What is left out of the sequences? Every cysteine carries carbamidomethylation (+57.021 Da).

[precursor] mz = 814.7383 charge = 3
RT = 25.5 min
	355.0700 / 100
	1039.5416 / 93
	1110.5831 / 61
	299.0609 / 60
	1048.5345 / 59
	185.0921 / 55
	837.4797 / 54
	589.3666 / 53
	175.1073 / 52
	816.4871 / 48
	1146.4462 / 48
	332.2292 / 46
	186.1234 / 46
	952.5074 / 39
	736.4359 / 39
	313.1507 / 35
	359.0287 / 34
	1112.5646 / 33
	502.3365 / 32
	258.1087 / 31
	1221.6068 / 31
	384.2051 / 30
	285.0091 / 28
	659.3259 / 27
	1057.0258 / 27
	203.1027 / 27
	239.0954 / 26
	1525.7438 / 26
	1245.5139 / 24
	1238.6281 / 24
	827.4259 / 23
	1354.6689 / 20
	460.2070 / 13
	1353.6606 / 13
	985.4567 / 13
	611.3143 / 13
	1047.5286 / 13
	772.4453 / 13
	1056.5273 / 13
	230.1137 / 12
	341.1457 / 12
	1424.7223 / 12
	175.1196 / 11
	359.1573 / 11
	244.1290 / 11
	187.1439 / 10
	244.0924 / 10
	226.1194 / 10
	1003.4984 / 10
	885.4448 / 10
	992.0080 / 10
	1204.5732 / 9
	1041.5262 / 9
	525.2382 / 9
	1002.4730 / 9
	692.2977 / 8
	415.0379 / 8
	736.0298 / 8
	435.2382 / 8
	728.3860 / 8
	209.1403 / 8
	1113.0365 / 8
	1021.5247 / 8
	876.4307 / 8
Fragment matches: 332.2292 y(3), 502.3365 y(5), 589.3666 y(6), 736.4359 y(7), 837.4797 y(8), 952.5074 y(9), 1039.5416 y(10), 1110.5831 y(11), 1238.6281 y(12), 1353.6606 y(13), 1424.7223 y(14), 1525.7438 y(15), 827.4259 y(16)++, 992.0080 y(19)++, 1056.5273 y(20)++, 203.1027 b(2), 460.2070 b(4), 1204.5732 b(11), 1021.5247 y(10)-H2O, 1221.6068 y(12)-NH3, 611.3143 y(12)-NH3++, 876.4307 y(17)-NH3++, 1047.5286 y(20)-H2O++, 185.0921 b(2)-H2O, 313.1507 b(3)-H2O, 175.1073 a(2), 186.1234 int(GK), 230.1137 int(TQ), 244.0924 int(N[+0.9840]Q), 244.1290 int(DK), 258.1087 int(QE), 341.1457 int(TQE-H2O), 359.1573 int(TQE), 1057.0258 y(20)++ isotope, 1354.6689 y(13) isotope
Best candidate: TTQETIDKTAN[+0.9840]QASDTFSGIGKK
Posterior probability: 0.95
Modified residues: deamidation on N11 | Formula: C102H168N28O41 | Intensity explained: 59% | Bonds covered: 16 of 22 | Organism: Homo sapiens | Measured neutral mass: 2441.193 Da

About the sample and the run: Taxon: Homo sapiens. Digestion: trypsin. Fragmentation | HCD.